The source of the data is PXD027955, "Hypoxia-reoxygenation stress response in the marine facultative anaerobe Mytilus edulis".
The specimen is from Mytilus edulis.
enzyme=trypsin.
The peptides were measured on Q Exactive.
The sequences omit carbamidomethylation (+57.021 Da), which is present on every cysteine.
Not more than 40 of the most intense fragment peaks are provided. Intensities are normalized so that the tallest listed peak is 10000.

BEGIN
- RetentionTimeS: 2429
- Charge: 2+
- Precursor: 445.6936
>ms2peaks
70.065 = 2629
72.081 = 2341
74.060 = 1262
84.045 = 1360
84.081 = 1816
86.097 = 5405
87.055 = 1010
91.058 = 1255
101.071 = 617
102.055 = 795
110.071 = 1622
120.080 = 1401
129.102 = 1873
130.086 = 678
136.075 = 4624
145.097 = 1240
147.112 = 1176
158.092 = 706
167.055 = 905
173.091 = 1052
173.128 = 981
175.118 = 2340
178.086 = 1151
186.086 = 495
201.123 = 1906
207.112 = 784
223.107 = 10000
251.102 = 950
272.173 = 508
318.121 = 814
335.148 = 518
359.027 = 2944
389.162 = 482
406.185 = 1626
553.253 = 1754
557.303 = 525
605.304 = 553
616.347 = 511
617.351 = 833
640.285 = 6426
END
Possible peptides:
- SYSFACR (confidence 99%)
Mods: only the fixed ones
Molecular formula: C38H55N11O12S
Intensity explained: 45%
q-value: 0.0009
Residues whose order the peaks leave open: S1-Y2
What each peak is: F immonium 120.080 | Y immonium 136.075 | y1-NH3 158.092 | y1 175.118 | a2 223.107 | b2 251.102 | y2-NH3 318.121 | y2 335.148 | y3-NH3 389.162 | y3 406.185 | y4 553.253 | y5 640.285